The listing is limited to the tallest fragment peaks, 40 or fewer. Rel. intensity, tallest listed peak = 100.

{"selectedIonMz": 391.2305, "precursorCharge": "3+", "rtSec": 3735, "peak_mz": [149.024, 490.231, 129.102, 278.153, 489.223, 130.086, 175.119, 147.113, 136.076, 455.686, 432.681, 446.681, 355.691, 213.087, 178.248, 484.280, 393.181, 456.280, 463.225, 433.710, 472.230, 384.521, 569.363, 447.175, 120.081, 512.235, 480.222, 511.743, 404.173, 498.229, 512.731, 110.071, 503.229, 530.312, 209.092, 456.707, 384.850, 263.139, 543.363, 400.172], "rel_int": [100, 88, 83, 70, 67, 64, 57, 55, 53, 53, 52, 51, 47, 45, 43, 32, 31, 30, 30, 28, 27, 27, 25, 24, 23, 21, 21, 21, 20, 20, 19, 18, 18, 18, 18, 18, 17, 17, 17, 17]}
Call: LKVDLLPDMK
Est. probability: 0.99
Modifications: none
Chemical formula: C53H94N12O15S
Intensity explained: 32%
Cleavages seen: 6 of 9
Residues whose order the peaks leave open: L1-D4
Peak identities: 129.102 -> y1-H2O, 130.086 -> y1-NH3, 147.113 -> y1, 278.153 -> y2, 393.181 -> y3, 456.280 -> b4, 472.230 -> y4-H2O, 490.231 -> y4, 569.363 -> b5

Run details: The biological source of the sample is Moorella thermoacetica ATCC 39073. Recorded for this sample: strain: ATCC 39073. Cleavage enzyme: trypsin. Fragmentation by HCD; spectra measured on Orbitrap Fusion Lumos.